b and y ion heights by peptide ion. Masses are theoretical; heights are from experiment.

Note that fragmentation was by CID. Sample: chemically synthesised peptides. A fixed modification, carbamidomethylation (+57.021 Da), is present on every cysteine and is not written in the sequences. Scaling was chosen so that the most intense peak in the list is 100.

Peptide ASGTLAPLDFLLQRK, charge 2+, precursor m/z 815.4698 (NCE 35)
peak 303.214 / 2 y2
peak 317.146 / 1 b4
peak 430.230 / 3 b5
peak 431.272 / 4 y3
peak 460.272 / 1 y7(2+)
peak 501.267 / 5 b6
peak 516.814 / 1 y8(2+)
peak 544.357 / 6 y4
peak 565.340 / 11 y9(2+)
peak 598.320 / 1 b7
peak 600.859 / 10 y10(2+)
peak 657.401 / 9 y11(2+)
peak 657.441 / 9 y5
peak 707.924 / 3 y12(2+)
peak 711.404 / 1 b8
peak 736.435 / 9 y13(2+)
peak 742.417 / 1 b14(2+)
peak 779.951 / 3 y14(2+)
peak 804.509 / 36 y6
peak 826.430 / 2 b9
peak 919.536 / 7 y7
peak 973.499 / 1 b10
peak 1032.620 / 2 y8
peak 1086.583 / 1 b11
peak 1129.673 / 100 y9
peak 1199.667 / 1 b12
peak 1200.710 / 22 y10
peak 1313.794 / 4 y11
peak 1327.726 / 1 b13
peak 1414.842 / 1 y12
peak 1471.863 / 1 y13
peak 1483.827 / 1 b14

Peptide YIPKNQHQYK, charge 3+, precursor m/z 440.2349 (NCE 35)
peak 147.113 / 1 y1
peak 277.155 / 10 b2
peak 288.150 / 1 y4(2+)
peak 308.676 / 1 b5(2+)
peak 310.176 / 1 y2
peak 352.180 / 1 y5(2+)
peak 374.207 / 1 b3
peak 409.201 / 2 y6(2+)
peak 441.235 / 1 b7(2+)
peak 473.249 / 1 y7(2+)
peak 502.302 / 1 b4
peak 505.264 / 2 b8(2+)
peak 521.775 / 100 y8(2+)
peak 575.294 / 1 y4
peak 586.796 / 2 b9(2+)
peak 616.345 / 1 b5
peak 703.352 / 1 y5
peak 744.404 / 1 b6
peak 817.395 / 1 y6
peak 881.463 / 1 b7
peak 1042.543 / 1 y8

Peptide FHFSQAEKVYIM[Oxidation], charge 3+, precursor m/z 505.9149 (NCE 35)
peak 166.053 / 23 y1
peak 260.121 / 1 b4(2+)
peak 279.137 / 24 y2
peak 285.135 / 3 b2
peak 324.150 / 4 b5(2+)
peak 335.186 / 1 y5(2+)
peak 359.669 / 6 b6(2+)
peak 399.707 / 2 y6(2+)
peak 424.190 / 5 b7(2+)
peak 432.203 / 3 b3
peak 435.225 / 8 y7(2+)
peak 442.201 / 8 y3
peak 488.238 / 15 b8(2+)
peak 519.235 / 2 b4
peak 537.772 / 13 b9(2+)
peak 541.269 / 2 y4
peak 616.305 / 3 y10(2+)
peak 619.304 / 29 b10(2+)
peak 647.294 / 6 b5
peak 669.364 / 8 y5
peak 675.846 / 100 b11(2+)
peak 684.834 / 1 y11(2+)
peak 718.331 / 4 b6
peak 798.407 / 9 y6
peak 847.373 / 7 b7
peak 869.444 / 4 y7
peak 975.468 / 1 b8
peak 1074.537 / 1 b9
peak 1237.600 / 1 b10

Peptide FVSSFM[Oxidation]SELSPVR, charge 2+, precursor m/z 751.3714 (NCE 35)
peak 247.144 / 10 b2
peak 274.187 / 1 y2
peak 334.176 / 7 b3
peak 371.240 / 64 y3
peak 394.219 / 1 y7(2+)
peak 421.208 / 2 b4
peak 458.272 / 100 y4
peak 467.737 / 1 y8(2+)
peak 541.271 / 10 y9(2+)
peak 568.277 / 5 b5
peak 571.356 / 31 y5
peak 584.787 / 2 y10(2+)
peak 628.303 / 79 y11(2+)
peak 677.837 / 7 y12(2+)
peak 700.399 / 15 y6
peak 715.312 / 13 b6
peak 787.431 / 41 y7
peak 802.344 / 4 b7
peak 931.387 / 11 b8
peak 934.466 / 41 y8
peak 1044.471 / 43 b9
peak 1081.535 / 25 y9
peak 1131.503 / 35 b10
peak 1168.567 / 22 y10
peak 1228.555 / 1 b11
peak 1255.599 / 75 y11
peak 1327.624 / 10 b12
peak 1354.667 / 1 y12

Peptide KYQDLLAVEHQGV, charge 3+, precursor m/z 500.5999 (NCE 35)
peak 175.108 / 4 y2
peak 268.129 / 1 b4(2+)
peak 285.138 / 6 y5(2+)
peak 292.166 / 1 b2
peak 303.166 / 6 y3
peak 324.671 / 7 b5(2+)
peak 334.672 / 44 y6(2+)
peak 370.190 / 56 y7(2+)
peak 381.213 / 47 b6(2+)
peak 416.732 / 78 b7(2+)
peak 420.224 / 3 b3
peak 426.732 / 16 y8(2+)
peak 440.225 / 17 y4
peak 466.266 / 94 b8(2+)
peak 483.274 / 14 y9(2+)
peak 530.787 / 9 b9(2+)
peak 535.251 / 8 b4
peak 540.788 / 1 y10(2+)
peak 569.268 / 80 y5
peak 599.317 / 16 b10(2+)
peak 604.817 / 2 y11(2+)
peak 648.335 / 55 b5
peak 663.346 / 44 b11(2+)
peak 668.336 / 59 y6
peak 686.349 / 5 y12(2+)
peak 691.857 / 100 b12(2+)
peak 739.373 / 49 y7
peak 761.419 / 58 b6
peak 832.456 / 41 b7
peak 852.457 / 4 y8
peak 931.525 / 2 b8
peak 1060.567 / 1 b9

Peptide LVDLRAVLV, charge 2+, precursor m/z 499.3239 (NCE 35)
peak 213.160 / 21 b2
peak 231.170 / 47 y2
peak 328.187 / 4 b3
peak 330.239 / 1 y3
peak 334.708 / 1 b6(2+)
peak 384.242 / 12 b7(2+)
peak 393.248 / 1 y7(2+)
peak 401.276 / 3 y4
peak 440.784 / 100 b8(2+)
peak 442.782 / 2 y8(2+)
peak 557.377 / 5 y5
peak 597.372 / 6 b5
peak 668.409 / 8 b6
peak 670.461 / 5 y6
peak 767.477 / 99 b7
peak 785.488 / 70 y7
peak 880.561 / 46 b8
peak 884.556 / 2 y8

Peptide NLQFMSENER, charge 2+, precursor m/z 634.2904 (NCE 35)
peak 228.134 / 10 b2
peak 304.162 / 5 y2
peak 317.643 / 1 y5(2+)
peak 356.193 / 27 b3
peak 383.163 / 1 y6(2+)
peak 418.204 / 19 y3
peak 503.261 / 31 b4
peak 520.727 / 42 y8(2+)
peak 547.247 / 16 y4
peak 577.269 / 7 y9(2+)
peak 634.279 / 1 y5
peak 634.302 / 1 b5
peak 721.334 / 7 b6
peak 765.320 / 53 y6
peak 850.376 / 6 b7
peak 912.388 / 100 y7
peak 964.419 / 2 b8
peak 1040.447 / 51 y8
peak 1093.462 / 3 b9

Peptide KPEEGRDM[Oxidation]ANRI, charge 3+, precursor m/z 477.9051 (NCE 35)
peak 178.102 / 1 b3(2+)
peak 226.155 / 4 b2
peak 237.145 / 1 y4(2+)
peak 271.134 / 1 b5(2+)
peak 288.203 / 1 y2
peak 310.663 / 1 y5(2+)
peak 349.185 / 1 b6(2+)
peak 355.198 / 1 b3
peak 368.176 / 1 y6(2+)
peak 402.246 / 1 y3
peak 406.698 / 4 b7(2+)
peak 446.227 / 1 y7(2+)
peak 473.283 / 2 y4
peak 474.738 / 1 y8(2+)
peak 484.240 / 1 b4
peak 515.735 / 1 b9(2+)
peak 539.259 / 11 y9(2+)
peak 541.262 / 1 b5
peak 572.756 / 1 b10(2+)
peak 603.780 / 19 y10(2+)
peak 620.318 / 24 y5
peak 652.307 / 100 y11(2+)
peak 735.345 / 1 y6
peak 812.390 / 1 b7
peak 948.468 / 1 y8

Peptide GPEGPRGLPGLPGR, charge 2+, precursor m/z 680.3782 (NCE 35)
peak 232.140 / 1 y2
peak 284.124 / 1 b3
peak 326.164 / 3 b7(2+)
peak 329.193 / 7 y3
peak 341.146 / 1 b4
peak 355.221 / 1 y7(2+)
peak 431.233 / 1 b9(2+)
peak 438.198 / 1 b5
peak 442.277 / 2 y4
peak 459.743 / 1 b10(2+)
peak 461.783 / 1 y9(2+)
peak 499.299 / 3 y5
peak 510.309 / 3 y10(2+)
peak 516.285 / 2 b11(2+)
peak 538.820 / 100 y11(2+)
peak 593.322 / 2 b13(2+)
peak 594.299 / 7 b6
peak 596.352 / 20 y6
peak 603.341 / 7 y12(2+)
peak 651.321 / 8 b7
peak 651.867 / 8 y13(2+)
peak 709.436 / 3 y7
peak 764.405 / 8 b8
peak 766.457 / 10 y8
peak 861.458 / 2 b9
peak 918.479 / 3 b10
peak 922.558 / 1 y9
peak 1019.611 / 1 y10
peak 1031.563 / 25 b11
peak 1076.632 / 1 y11
peak 1128.616 / 1 b12
peak 1185.637 / 7 b13
peak 1205.675 / 1 y12

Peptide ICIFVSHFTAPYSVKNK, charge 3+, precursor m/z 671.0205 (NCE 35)
peak 195.129 / 1 y3(2+)
peak 261.156 / 1 y2
peak 274.122 / 10 b2
peak 288.179 / 1 y5(2+)
peak 369.711 / 1 y6(2+)
peak 387.206 / 4 b3
peak 389.251 / 1 y3
peak 418.237 / 12 y7(2+)
peak 429.221 / 2 b7(2+)
peak 453.756 / 3 y8(2+)
peak 488.319 / 2 y4
peak 502.755 / 1 b8(2+)
peak 504.280 / 1 y9(2+)
peak 534.274 / 1 b4
peak 553.279 / 2 b9(2+)
peak 575.351 / 4 y5
peak 577.814 / 1 y10(2+)
peak 588.797 / 2 b10(2+)
peak 637.324 / 1 b11(2+)
peak 646.343 / 3 y11(2+)
peak 689.859 / 5 y12(2+)
peak 718.855 / 1 b12(2+)
peak 720.375 / 1 b6
peak 738.414 / 2 y6
peak 739.394 / 12 y13(2+)
peak 762.371 / 1 b13(2+)
peak 811.905 / 1 b14(2+)
peak 812.928 / 48 y14(2+)
peak 835.467 / 14 y7
peak 857.434 / 2 b7
peak 869.470 / 100 y15(2+)
peak 875.953 / 1 b15(2+)
peak 906.504 / 4 y8
peak 932.974 / 2 b16(2+)
peak 949.485 / 22 y16(2+)
peak 1004.502 / 1 b8
peak 1007.552 / 3 y9
peak 1105.550 / 1 b9
peak 1154.620 / 2 y10
peak 1176.587 / 4 b10
peak 1273.640 / 1 b11
peak 1291.679 / 1 y11
peak 1378.711 / 1 y12
peak 1436.703 / 1 b12
peak 1477.780 / 1 y13
peak 1523.735 / 1 b13
peak 1622.804 / 1 b14
peak 1624.848 / 1 y14

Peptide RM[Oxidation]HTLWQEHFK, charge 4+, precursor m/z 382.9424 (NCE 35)
peak 144.418 / 1 y3(3+)
peak 147.113 / 5 y1
peak 152.576 / 1 b2(2+)
peak 181.422 / 1 b4(3+)
peak 187.432 / 29 y4(3+)
peak 216.124 / 20 y3(2+)
peak 219.116 / 2 b5(3+)
peak 221.105 / 29 b3(2+)
peak 271.629 / 35 b4(2+)
peak 280.645 / 4 y4(2+)
peak 281.143 / 2 b6(3+)
peak 292.145 / 1 y6(3+)
peak 294.181 / 21 y2
peak 304.144 / 11 b2
peak 328.171 / 8 b5(2+)
peak 329.840 / 2 y7(3+)
peak 344.674 / 5 y5(2+)
peak 409.209 / 10 y9(3+)
peak 431.240 / 30 y3
peak 437.714 / 66 y6(2+)
peak 441.203 / 24 b3
peak 461.552 / 100 b10(3+)
peak 485.240 / 16 b7(2+)
peak 494.256 / 25 y7(2+)
peak 542.250 / 12 b4
peak 544.780 / 36 y8(2+)
peak 549.761 / 8 b8(2+)
peak 560.283 / 16 y4
peak 613.309 / 1 y9(2+)
peak 618.291 / 4 b9(2+)
peak 655.334 / 3 b5
peak 688.341 / 9 y5
peak 691.825 / 1 b10(2+)
peak 841.414 / 1 b6
peak 874.421 / 4 y6
peak 987.505 / 1 y7

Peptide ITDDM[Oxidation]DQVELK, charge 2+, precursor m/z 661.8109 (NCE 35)
peak 215.139 / 11 b2
peak 260.197 / 18 y2
peak 330.166 / 3 b3
peak 389.239 / 23 y3
peak 439.718 / 1 y7(2+)
peak 445.193 / 10 b4
peak 488.308 / 20 y4
peak 497.232 / 3 y8(2+)
peak 554.745 / 17 y9(2+)
peak 592.228 / 6 b5
peak 605.269 / 59 y10(2+)
peak 616.366 / 16 y5
peak 707.255 / 9 b6
peak 731.393 / 18 y6
peak 835.314 / 8 b7
peak 878.429 / 22 y7
peak 934.382 / 18 b8
peak 993.456 / 22 y8
peak 1063.425 / 25 b9
peak 1108.483 / 100 y9
peak 1176.509 / 17 b10
peak 1209.530 / 13 y10

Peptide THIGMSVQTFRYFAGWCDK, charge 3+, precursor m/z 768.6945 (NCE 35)
peak 239.114 / 76 b2
peak 262.140 / 7 y2
peak 314.150 / 2 b6(2+)
peak 333.139 / 1 y5(2+)
peak 352.198 / 92 b3
peak 368.658 / 4 y6(2+)
peak 409.219 / 9 b4
peak 422.170 / 14 y3
peak 442.192 / 2 y7(2+)
peak 478.237 / 2 b9(2+)
peak 523.724 / 9 y8(2+)
peak 540.260 / 21 b5
peak 601.774 / 8 y9(2+)
peak 608.250 / 10 y4
peak 627.292 / 10 b6
peak 629.822 / 4 b11(2+)
peak 665.271 / 22 y5
peak 675.308 / 30 y10(2+)
peak 711.353 / 17 b12(2+)
peak 725.832 / 27 y11(2+)
peak 726.360 / 31 b7
peak 736.308 / 44 y6
peak 784.888 / 5 b13(2+)
peak 789.862 / 15 y12(2+)
peak 820.406 / 24 b14(2+)
peak 848.917 / 11 b15(2+)
peak 854.419 / 5 b8
peak 882.912 / 100 y14(2+)
peak 883.377 / 100 y7
peak 941.956 / 15 b16(2+)
peak 955.467 / 14 b9
peak 1021.972 / 36 b17(2+)
peak 1046.440 / 11 y8
peak 1102.535 / 4 b10
peak 1202.541 / 3 y9
peak 1258.636 / 1 b11
peak 1349.609 / 2 y10
peak 1450.657 / 1 y11

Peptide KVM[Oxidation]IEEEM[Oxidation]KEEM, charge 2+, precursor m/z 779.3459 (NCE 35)
peak 228.171 / 1 b2
peak 279.101 / 4 y2
peak 375.206 / 3 b3
peak 408.144 / 2 y3
peak 438.213 / 1 b7(2+)
peak 471.183 / 2 y7(2+)
peak 488.290 / 6 b4
peak 536.238 / 9 y4
peak 575.778 / 8 b9(2+)
peak 592.247 / 2 y9(2+)
peak 617.333 / 11 b5
peak 640.299 / 37 b10(2+)
peak 665.764 / 6 y10(2+)
peak 683.274 / 20 y5
peak 704.820 / 100 b11(2+)
peak 715.298 / 61 y11(2+)
peak 812.316 / 8 y6
peak 875.418 / 15 b7
peak 941.359 / 12 y7
peak 1022.453 / 18 b8
peak 1070.402 / 8 y8
peak 1150.548 / 19 b9
peak 1183.486 / 7 y9
peak 1279.591 / 5 b10
peak 1330.521 / 5 y10
peak 1408.633 / 1 b11
peak 1429.589 / 7 y11